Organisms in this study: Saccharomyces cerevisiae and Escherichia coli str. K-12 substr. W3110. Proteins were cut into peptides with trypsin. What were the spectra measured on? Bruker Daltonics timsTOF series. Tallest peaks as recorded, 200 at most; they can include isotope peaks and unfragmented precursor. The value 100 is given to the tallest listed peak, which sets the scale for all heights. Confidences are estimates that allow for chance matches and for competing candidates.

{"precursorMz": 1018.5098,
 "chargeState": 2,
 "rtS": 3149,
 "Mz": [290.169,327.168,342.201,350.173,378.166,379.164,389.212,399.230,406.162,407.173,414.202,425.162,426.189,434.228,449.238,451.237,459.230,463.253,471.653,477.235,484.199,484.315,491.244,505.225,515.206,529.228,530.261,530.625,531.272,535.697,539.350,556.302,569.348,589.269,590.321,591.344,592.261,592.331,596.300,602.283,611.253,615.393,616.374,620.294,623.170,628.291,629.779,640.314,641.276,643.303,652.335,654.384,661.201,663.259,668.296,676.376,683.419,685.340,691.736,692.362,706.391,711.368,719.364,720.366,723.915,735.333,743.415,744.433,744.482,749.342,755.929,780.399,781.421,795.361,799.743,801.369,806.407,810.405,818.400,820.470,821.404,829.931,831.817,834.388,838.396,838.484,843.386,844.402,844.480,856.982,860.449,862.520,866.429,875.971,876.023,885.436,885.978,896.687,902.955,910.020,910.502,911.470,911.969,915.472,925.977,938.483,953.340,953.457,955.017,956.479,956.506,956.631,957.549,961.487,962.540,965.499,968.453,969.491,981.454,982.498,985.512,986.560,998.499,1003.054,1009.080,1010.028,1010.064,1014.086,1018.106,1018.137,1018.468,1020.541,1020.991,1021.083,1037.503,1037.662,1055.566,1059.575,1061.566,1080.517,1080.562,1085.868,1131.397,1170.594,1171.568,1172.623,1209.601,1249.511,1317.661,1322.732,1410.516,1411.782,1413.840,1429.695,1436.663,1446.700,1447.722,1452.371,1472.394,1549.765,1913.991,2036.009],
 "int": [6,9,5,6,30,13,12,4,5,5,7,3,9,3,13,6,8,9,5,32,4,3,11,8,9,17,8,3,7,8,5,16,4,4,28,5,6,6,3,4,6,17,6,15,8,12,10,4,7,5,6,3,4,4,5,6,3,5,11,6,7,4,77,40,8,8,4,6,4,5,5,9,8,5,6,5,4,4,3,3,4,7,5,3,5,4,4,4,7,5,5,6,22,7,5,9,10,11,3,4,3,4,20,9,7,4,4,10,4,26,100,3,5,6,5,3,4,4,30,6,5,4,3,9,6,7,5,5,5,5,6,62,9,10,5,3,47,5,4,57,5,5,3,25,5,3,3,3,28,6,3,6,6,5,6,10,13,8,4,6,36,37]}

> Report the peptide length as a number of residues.
Residues: 17.

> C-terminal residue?
R, that is, arginine.

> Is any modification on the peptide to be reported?
Negative.

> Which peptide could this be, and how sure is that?
1) VDYVLEFDVPDELIVDR (0.99)

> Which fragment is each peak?
342.201 [int VLE] | 350.173 [a3] | 378.166 [b3] | 389.212 [y3] | 449.238 [a4] | 459.230 [b4-H2O] | 477.235 [b4] | 505.225 [int LEFD] | 590.321 [b5] | 615.393 [y5] | 719.364 [b6] | 720.366 [b6 13C] | 744.433 [y6] | 780.399 [y13 2+] | 829.931 [y14 2+] | 866.429 [b7] | 902.955 [y15-NH3 2+] | 911.470 [y15 2+] | 938.483 [y8-H2O] | 953.457 [a8] | 956.506 [y8] | 981.454 [b8] | 1055.566 [y9] | 1080.517 [b9] | 1170.594 [y10] | 1317.661 [y11] | 1429.695 [y12-NH3] | 1446.700 [y12] | 2036.009 [prec]

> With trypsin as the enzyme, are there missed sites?
No site was missed.

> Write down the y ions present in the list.
y3, y5, y6, y8, y9, y10, y11, y12, y13, y14 and y15.